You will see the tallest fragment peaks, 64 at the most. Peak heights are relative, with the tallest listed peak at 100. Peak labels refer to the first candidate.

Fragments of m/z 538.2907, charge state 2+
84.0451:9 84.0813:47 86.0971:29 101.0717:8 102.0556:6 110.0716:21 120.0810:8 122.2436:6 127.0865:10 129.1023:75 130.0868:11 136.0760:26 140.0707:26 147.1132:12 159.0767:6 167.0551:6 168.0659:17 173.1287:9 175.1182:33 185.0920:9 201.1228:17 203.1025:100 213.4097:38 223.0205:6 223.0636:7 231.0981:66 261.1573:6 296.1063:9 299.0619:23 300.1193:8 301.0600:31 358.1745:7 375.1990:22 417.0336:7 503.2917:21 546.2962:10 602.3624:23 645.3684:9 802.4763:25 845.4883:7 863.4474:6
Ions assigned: 84.0451 is imm. E-H2O; 84.0813 is imm. K-NH3; 86.0971 is imm. L/I; 102.0556 is imm. E; 129.1023 is y(1)-H2O; 130.0868 is y(1)-NH3; 147.1132 is y(1); 203.1025 is a(2); 231.0981 is b(2); 261.1573 is y(2); 300.1193 is b(3)-H2O; 358.1745 is y(3)-NH3; 375.1990 is y(3); 546.2962 is y(4); 645.3684 is y(5); 845.4883 is y(7)
Candidate sequences:
#1 TESLVK(+43.01)NNK: 85%
#2 none of these: 15%
Calculated mass: 1074.5669 Da
Precursor mass error: -0.1 ppm
Matched intensity: 52%
Backbone bonds with an ion: 6 of 8
Source protein: Uncharacterized protein (DPMN_118122, A0A9D4JN80)
Protein positions: 2534-2542
Order not shown by the fragments: T1-E2, S3-L4

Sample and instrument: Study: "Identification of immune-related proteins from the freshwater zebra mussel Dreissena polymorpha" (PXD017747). Source species: Dreissena polymorpha. Enzyme used for proteolysis: trypsin. Which instrument? Q Exactive HF.